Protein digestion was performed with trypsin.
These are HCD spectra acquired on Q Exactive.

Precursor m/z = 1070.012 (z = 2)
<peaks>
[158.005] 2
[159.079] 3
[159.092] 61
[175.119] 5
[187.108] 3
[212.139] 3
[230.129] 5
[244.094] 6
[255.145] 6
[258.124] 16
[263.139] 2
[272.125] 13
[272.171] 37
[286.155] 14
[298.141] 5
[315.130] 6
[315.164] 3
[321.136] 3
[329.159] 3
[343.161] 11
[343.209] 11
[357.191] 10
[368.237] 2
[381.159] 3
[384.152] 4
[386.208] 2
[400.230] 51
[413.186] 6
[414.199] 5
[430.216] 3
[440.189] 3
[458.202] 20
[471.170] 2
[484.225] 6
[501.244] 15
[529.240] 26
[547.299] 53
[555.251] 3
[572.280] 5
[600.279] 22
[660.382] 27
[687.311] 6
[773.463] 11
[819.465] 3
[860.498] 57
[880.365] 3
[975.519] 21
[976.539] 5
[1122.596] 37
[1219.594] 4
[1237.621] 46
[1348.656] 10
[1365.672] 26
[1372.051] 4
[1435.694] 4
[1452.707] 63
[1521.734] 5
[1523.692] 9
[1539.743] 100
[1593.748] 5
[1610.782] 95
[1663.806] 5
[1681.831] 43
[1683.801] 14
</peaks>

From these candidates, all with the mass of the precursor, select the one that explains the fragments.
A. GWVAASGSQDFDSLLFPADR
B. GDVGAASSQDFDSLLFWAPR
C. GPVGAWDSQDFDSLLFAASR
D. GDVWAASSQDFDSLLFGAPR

Candidate D, GDVWAASSQDFDSLLFGAPR.

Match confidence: 0.99
Matched peaks: imm W (159.09) | y1 (175.12) | internal-WA-CO (230.13) | internal-QD (244.09) | y2-NH3 (255.15) | internal-WA (258.12) | b3 (272.13) | y2 (272.17) | internal-VW (286.16) | internal-WAA (329.16) | y3 (343.21) | internal-VWA (357.19) | y4 (400.23) | b4-H2O (440.19) | b4 (458.20) | a5 (501.24) | b5 (529.24) | y5 (547.30) | a6 (572.28) | b6 (600.28) | y6 (660.38) | b7 (687.31) | y7 (773.46) | y8 (860.50) | y9 (975.52) | y10 (1122.60) | y11 (1237.62) | y12-NH3 (1348.66) | y12 (1365.67) | y13-NH3 (1435.69) | y13 (1452.71) | y14-H2O (1521.73) | y14 (1539.74) | y15-NH3 (1593.75) | y15 (1610.78) | y16-H2O (1663.81) | y16 (1681.83)